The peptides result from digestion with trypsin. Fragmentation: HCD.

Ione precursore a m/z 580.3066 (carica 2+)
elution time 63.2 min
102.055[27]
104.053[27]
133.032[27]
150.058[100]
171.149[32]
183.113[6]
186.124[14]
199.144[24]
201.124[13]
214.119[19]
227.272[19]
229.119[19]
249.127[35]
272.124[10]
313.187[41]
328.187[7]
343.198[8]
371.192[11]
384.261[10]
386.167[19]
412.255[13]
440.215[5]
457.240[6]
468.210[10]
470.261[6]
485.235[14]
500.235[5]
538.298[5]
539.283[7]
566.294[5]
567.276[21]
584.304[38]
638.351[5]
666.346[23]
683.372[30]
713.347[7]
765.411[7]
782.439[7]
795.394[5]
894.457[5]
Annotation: 150.058 is y(1), 249.127 is y(2), 199.144 is b(2), 313.187 is b(3), 412.255 is b(4), 584.304 is b(6), 683.372 is b(7), 782.439 is b(8), 566.294 is b(6)-H2O, 567.276 is b(6)-NH3, 666.346 is b(7)-NH3, 765.411 is b(8)-NH3, 894.457 is b(9)-NH3, 171.149 is a(2), 384.261 is a(4), 186.124 is internal VN-CO, 201.124 is internal VE-CO, 214.119 is internal VN, 229.119 is internal VE, 272.124 is internal VGD, 328.187 is internal VVE, 371.192 is internal VGDV, 386.167 is internal NVGD, 102.055 is imm E, 104.053 is imm M
Likeliest peptide: VVNVGDVVEVM, 99%
Formula: C50H86N12O17S
Share of listed intensity explained: 80%
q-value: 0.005
Termini: one end was not made by the enzyme